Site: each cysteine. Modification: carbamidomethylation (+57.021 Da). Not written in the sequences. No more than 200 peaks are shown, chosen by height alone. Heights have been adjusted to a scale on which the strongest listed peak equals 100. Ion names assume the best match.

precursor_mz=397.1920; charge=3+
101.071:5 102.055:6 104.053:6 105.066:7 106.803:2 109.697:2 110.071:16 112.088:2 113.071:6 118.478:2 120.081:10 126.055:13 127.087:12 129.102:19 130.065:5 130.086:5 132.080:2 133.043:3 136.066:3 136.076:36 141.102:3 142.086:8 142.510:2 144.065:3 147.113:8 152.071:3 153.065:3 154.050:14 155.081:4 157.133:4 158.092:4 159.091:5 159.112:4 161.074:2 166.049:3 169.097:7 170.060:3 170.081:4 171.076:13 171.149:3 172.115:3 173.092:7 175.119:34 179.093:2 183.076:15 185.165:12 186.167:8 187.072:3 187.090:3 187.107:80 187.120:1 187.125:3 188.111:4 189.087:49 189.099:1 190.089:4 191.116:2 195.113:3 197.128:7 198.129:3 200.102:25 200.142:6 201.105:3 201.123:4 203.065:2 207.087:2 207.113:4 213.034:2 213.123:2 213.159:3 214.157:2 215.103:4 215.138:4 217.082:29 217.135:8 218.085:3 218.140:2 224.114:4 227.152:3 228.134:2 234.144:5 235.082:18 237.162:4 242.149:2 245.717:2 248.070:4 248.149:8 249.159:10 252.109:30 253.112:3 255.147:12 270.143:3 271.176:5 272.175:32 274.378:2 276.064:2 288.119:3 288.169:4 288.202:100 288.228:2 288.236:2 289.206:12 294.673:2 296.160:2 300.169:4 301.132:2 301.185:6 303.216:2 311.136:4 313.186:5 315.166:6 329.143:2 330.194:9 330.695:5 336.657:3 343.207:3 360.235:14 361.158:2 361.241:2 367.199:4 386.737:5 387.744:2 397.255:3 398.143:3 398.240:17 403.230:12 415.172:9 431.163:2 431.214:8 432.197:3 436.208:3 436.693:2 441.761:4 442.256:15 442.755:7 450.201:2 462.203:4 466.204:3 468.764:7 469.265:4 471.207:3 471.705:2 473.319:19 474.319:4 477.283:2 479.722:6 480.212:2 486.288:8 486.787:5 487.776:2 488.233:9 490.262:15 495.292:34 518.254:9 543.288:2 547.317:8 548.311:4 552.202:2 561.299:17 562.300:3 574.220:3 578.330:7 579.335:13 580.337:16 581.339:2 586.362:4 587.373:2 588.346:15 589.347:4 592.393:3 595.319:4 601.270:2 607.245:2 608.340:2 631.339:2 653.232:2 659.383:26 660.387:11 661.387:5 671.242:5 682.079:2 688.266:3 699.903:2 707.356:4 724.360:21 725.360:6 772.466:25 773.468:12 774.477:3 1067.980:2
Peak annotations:
- 175.12: y1
- 288.20: y2
- 403.23: y3
- 490.26: y4
- 561.30: y5
- 724.36: y6
- 431.21: y7²⁺
- 488.23: y8²⁺
- 215.10: b2
- 329.14: b3
- 466.20: b4
- 158.09: y1-NH3
- 271.18: y2-NH3
- 543.29: y5-H2O
- 479.72: y8-NH3²⁺
- 311.14: b3-H2O
- 187.11: a2
- 415.17: int NHY
- 110.07: imm. H
- 112.09: imm. R-NH3
- 136.08: imm. Y
- 188.11: a2+i
- 289.21: y2+i
- 562.30: y5+i
- 725.36: y6+i
Call: DVNHYASDIR, 0.99
PTMs: none | Source protein: Ubiquinol oxidase (AXG93_2550s1220, A0A176VLI5) | Protein's organism: Marchantia polymorpha | Order not shown by the fragments: D1-V2

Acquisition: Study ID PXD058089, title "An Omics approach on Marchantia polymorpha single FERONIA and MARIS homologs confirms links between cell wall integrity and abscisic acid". The material is from Marchantia polymorpha. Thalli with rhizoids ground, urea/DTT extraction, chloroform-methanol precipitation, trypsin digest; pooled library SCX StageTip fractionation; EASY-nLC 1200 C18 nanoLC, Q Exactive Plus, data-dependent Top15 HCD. Sample details: run type: fraction series; material: thallus with rhizoids; pooled conditions: Tak-1, Tak-2, Mpfer-1, Mpmri-1; extract: strong cation exchange fractionation; fraction: SCX fraction 7. Proteins were proteolysed with trypsin. Precursors were fragmented using HCD; instrument: Q Exactive Plus.